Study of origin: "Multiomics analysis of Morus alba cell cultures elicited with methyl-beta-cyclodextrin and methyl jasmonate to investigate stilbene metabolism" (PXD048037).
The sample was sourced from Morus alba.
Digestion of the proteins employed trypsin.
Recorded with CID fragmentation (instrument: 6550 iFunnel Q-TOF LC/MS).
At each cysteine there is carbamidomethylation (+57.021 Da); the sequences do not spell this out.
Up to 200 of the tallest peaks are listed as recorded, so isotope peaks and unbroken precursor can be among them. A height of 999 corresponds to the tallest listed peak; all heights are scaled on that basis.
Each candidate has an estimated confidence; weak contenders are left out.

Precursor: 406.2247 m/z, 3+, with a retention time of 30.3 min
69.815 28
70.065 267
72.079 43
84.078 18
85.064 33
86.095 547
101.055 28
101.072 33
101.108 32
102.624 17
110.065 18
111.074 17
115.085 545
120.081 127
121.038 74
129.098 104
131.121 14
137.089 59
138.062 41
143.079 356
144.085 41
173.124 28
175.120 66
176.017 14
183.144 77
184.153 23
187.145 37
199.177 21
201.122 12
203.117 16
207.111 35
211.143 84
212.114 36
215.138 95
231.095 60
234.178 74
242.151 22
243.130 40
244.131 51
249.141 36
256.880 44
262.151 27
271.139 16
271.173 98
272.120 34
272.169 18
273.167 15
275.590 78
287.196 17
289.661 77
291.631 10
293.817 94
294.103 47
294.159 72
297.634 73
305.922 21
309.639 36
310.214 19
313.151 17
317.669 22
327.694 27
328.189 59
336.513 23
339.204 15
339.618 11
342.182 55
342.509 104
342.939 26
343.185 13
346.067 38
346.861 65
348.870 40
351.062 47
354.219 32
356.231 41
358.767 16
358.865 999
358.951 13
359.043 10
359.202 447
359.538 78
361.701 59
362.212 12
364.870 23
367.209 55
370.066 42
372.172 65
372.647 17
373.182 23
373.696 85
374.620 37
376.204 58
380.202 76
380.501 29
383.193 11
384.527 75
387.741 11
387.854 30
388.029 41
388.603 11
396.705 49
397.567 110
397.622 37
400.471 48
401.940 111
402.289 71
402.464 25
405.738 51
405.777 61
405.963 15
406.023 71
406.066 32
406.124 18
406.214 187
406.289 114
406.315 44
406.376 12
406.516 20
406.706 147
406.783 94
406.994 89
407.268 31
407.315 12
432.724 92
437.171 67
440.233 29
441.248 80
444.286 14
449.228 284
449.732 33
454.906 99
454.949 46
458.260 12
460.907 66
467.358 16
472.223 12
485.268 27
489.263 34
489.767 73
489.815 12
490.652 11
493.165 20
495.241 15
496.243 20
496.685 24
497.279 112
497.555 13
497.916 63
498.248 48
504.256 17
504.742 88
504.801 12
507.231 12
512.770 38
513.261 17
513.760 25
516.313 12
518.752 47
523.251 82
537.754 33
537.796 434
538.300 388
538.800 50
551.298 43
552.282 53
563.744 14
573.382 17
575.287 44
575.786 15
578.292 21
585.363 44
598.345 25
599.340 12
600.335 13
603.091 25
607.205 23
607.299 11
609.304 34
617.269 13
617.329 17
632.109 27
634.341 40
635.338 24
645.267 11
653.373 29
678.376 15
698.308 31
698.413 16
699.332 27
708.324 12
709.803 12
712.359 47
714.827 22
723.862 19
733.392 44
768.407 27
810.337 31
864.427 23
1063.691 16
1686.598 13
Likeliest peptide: AAPLMVHPQPR (0.99)
Mods: none
Monoisotopic mass: 1215.6546 Da
Precursor mass error: -1.9 ppm
Residues whose order the peaks leave open: P8-Q9
Peak assignments:
* 70.065 = Imm-P
* 72.079 = Imm-V
* 86.095 = Imm-L/I
* 115.085 = a2+
* 143.079 = b2+
* 144.085 = b2+ M+1
* 175.120 = y1+
* 249.141 = y4++
* 272.169 = y2+
* 317.669 = y5++
* 342.182 = int(PLM)
* 343.185 = int(PLM) M+1
* 358.865 = y9+++
* 359.202 = y9+++ M+1
* 359.538 = y9+++ M+2
* 367.209 = y6++
* 432.724 = y7++
* 441.248 = int(PLMV)
* 489.263 = y8++
* 497.279 = y4+
* 512.770 = b10-H2O++
* 513.261 = b10-NH3++
* 537.796 = y9++
* 538.300 = y9++ M+1
* 538.800 = y9++ M+2
* 634.341 = y5+
* 733.392 = y6+
* 864.427 = y7+